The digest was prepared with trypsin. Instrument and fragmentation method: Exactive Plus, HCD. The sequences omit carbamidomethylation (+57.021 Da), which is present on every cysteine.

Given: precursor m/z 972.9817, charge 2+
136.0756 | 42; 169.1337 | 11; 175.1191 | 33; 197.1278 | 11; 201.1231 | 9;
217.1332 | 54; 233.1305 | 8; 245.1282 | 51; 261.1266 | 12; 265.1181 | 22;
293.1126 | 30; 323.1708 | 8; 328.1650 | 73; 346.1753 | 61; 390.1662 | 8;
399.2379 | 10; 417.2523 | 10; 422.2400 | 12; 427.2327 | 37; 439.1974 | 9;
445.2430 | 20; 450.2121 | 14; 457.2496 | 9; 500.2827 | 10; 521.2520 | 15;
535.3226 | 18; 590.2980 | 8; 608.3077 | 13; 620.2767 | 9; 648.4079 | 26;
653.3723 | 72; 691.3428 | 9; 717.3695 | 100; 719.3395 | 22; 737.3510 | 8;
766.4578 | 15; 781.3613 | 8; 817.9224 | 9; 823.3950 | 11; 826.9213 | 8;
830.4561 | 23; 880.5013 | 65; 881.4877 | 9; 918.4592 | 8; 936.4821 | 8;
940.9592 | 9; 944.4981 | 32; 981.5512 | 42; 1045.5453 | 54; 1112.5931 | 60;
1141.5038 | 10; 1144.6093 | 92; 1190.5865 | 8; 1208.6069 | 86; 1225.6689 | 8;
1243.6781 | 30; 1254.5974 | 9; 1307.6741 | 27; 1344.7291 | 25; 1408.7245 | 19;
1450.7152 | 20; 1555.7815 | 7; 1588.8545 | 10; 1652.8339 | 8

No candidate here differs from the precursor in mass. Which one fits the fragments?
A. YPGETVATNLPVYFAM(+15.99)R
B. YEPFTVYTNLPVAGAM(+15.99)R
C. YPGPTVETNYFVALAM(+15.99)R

(B)
The b and y ion matches total 2 for A, 16 for B and 2 for C.

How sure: confident
Assignments:
| m/z | ion |
|---|---|
| 136.0756 | imm(Y) |
| 175.1191 | y1 |
| 265.1181 | a2 |
| 293.1126 | b2 |
| 328.1650 | PFT-18 internal |
| 346.1753 | PFT internal |
| 390.1662 | b3 |
| 445.2430 | PFTV internal |
| 450.2121 | y4 |
| 457.2496 | y5-64 |
| 521.2520 | y5 |
| 608.3077 | PFTVY internal |
| 620.2767 | b5-18 |
| 653.3723 | y7-64 |
| 717.3695 | y7 |
| 719.3395 | b6-18 |
| 737.3510 | b6 |
| 766.4578 | y8-64 |
| 817.9224 | y15-18(2+) |
| 826.9213 | y15(2+) |
| 830.4561 | y8 |
| 880.5013 | y9-64 |
| 944.4981 | y9 |
| 981.5512 | y10-64 |
| 1045.5453 | y10 |
| 1144.6093 | y11-64 |
| 1190.5865 | y11-18 |
| 1208.6069 | y11 |
| 1243.6781 | y12-64 |
| 1307.6741 | y12 |
| 1344.7291 | y13-64 |
| 1408.7245 | y13 |
| 1555.7815 | y14 |
| 1588.8545 | y15-64 |
| 1652.8339 | y15 |